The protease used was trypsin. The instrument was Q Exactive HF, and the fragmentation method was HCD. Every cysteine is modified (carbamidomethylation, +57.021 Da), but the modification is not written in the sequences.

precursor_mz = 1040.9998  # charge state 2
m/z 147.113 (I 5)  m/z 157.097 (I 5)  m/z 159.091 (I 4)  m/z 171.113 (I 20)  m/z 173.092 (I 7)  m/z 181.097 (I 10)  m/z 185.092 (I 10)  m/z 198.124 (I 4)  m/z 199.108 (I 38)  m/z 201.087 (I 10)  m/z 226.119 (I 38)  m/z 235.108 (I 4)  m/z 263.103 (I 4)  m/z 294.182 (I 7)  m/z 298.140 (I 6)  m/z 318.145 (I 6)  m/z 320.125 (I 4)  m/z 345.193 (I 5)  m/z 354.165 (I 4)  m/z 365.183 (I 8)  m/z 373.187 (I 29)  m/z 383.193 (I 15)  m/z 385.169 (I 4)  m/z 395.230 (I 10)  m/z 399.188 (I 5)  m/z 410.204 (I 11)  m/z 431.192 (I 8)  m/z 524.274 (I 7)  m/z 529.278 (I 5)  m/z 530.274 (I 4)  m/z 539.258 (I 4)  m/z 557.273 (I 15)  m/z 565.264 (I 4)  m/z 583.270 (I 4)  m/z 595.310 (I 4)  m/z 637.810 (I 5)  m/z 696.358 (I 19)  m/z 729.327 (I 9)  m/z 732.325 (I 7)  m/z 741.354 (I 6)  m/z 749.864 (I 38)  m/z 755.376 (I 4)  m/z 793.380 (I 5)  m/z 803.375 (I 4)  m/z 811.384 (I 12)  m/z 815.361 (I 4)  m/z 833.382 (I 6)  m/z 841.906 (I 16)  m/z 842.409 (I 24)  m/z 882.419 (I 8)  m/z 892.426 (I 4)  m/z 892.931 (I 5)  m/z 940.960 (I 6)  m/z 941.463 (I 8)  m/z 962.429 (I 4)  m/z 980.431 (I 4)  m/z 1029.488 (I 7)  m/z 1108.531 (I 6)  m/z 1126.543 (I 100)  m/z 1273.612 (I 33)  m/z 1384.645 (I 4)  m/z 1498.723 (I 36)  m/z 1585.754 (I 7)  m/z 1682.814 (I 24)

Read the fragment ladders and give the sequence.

A precursor at m/z 1040.9998 with charge 2+ means a neutral mass of 2079.985 Da.

y series | from C-terminus | start H2O + H+ (19.018):
y1 147.113: +128.095 = K
y2 294.182: +147.069 = F
y3 395.230: +101.048 = T
y4 524.274: +129.044 = E
y5 595.310: +71.036 = A
y6 696.358: +101.048 = T
y7 811.384: +115.026 = D
y8 882.419: +71.035 = A
y9 1029.488: +147.069 = F
y10 1126.543: +97.055 = P
y11 1273.612: +147.069 = F
y13 1498.723: +225.111 = a gap that could be P + Q
y14 1585.754: +87.031 = S
y15 1682.814: +97.060 = P
From the final y ion to the whole peptide (MH+): 398.18 = a gap, not read here

b series read N-terminus first; origin at a proton (1.007):
b2 201.087: +200.080 = a gap that could be A + E
b3 298.140: +97.053 = P
b4 399.188: +101.048 = T
b6 583.270: +184.082 = a gap that could be P + S

That gives [200.080]PTPS[225.111]FPFADTAETFK; these steps do not settle the rest.

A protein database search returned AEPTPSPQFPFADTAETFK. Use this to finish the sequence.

AE accounts for the 200.080 gap (calc. 200.080).
PQ accounts for the 225.111 gap (calc. 225.111).
Calculated mass 2079.979 Da; observed 2079.985 Da.

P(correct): 0.99
Ions assigned:
y1: 147.113
internal-PS-28: 157.097
internal-PT-28: 171.113
a2: 173.092
internal-PT-18: 181.097
internal-PS: 185.092
internal-PQ-28: 198.124
internal-PT: 199.108
b2: 201.087
internal-PQ: 226.119
y2: 294.182
b3: 298.140
internal-PQF: 373.187
internal-PTPS: 383.193
y3: 395.230
b4: 399.188
internal-PSPQ: 410.204
internal-PFAD: 431.192
y4: 524.274
internal-PSPQF: 557.273
b6-18: 565.264
b6: 583.270
y5: 595.310
y6: 696.358
y13-17^2: 741.354
y13^2: 749.864
y14^2: 793.380
y7: 811.384
y15^2: 841.906
y15^2 13C: 842.409
y8: 882.419
y16^2: 892.426
y16^2 13C: 892.931
y17^2: 940.960
y17^2 13C: 941.463
y9: 1029.488
y10-18: 1108.531
y10: 1126.543
y11: 1273.612
y12-17: 1384.645
y13: 1498.723
y14: 1585.754
y15: 1682.814